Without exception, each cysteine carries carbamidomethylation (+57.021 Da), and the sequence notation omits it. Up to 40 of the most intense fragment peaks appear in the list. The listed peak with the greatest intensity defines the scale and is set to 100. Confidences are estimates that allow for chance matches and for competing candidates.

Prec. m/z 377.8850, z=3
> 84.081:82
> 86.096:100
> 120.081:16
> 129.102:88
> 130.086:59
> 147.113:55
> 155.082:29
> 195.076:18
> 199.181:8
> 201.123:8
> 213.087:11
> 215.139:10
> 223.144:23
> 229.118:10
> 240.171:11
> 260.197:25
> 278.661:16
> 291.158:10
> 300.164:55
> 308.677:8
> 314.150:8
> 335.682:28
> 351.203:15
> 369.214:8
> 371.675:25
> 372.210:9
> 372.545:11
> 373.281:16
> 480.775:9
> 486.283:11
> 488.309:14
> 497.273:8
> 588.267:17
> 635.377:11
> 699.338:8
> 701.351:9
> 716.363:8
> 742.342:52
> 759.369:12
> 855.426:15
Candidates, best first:
  (ac)-LNINFDLIK, probability 0.99
Calculated mass: 1130.6336 Da
Mass error: -0.3 ppm
Share of listed intensity explained: 63%
Bonds covered: 5 of 8
Order not fixed by the main ion series: L1-N4
Identified fragments:
> 84.081:82 <imm K-NH3>
> 86.096:100 <imm L/I>
> 120.081:16 <imm F>
> 129.102:88 <y1-H2O>
> 130.086:59 <y1-NH3>
> 147.113:55 <y1>
> 155.082:29 <?>
> 195.076:18 <?>
> 199.181:8 <?>
> 201.123:8 <internal-DL-CO>
> 213.087:11 <?>
> 215.139:10 <?>
> 223.144:23 <?>
> 229.118:10 <internal-DL>
> 240.171:11 <?>
> 260.197:25 <y2>
> 278.661:16 <?>
> 291.158:10 <?>
> 300.164:55 <?>
> 308.677:8 <?>
> 314.150:8 <?>
> 335.682:28 <?>
> 351.203:15 <?>
> 369.214:8 <?>
> 371.675:25 <?>
> 372.210:9 <precursor-NH3(3+)>
> 372.545:11 <precursor-NH3(3+)+i>
> 373.281:16 <y3>
> 480.775:9 <?>
> 486.283:11 <?>
> 488.309:14 <y4>
> 497.273:8 <b4>
> 588.267:17 <?>
> 635.377:11 <y5>
> 699.338:8 <?>
> 701.351:9 <?>
> 716.363:8 <?>
> 742.342:52 <b6-NH3>
> 759.369:12 <b6>
> 855.426:15 <b7-NH3>

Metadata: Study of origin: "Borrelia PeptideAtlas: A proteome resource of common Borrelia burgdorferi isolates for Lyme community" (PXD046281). Biological source: Borreliella burgdorferi. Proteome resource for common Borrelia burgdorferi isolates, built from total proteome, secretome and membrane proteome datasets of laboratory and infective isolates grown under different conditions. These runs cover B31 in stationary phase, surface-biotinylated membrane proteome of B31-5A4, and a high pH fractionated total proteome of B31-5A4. Recorded for this sample: run type: fraction series; strain: B31-5A4; extract: total proteome, high pH reversed-phase fractionation; fraction: fraction 8.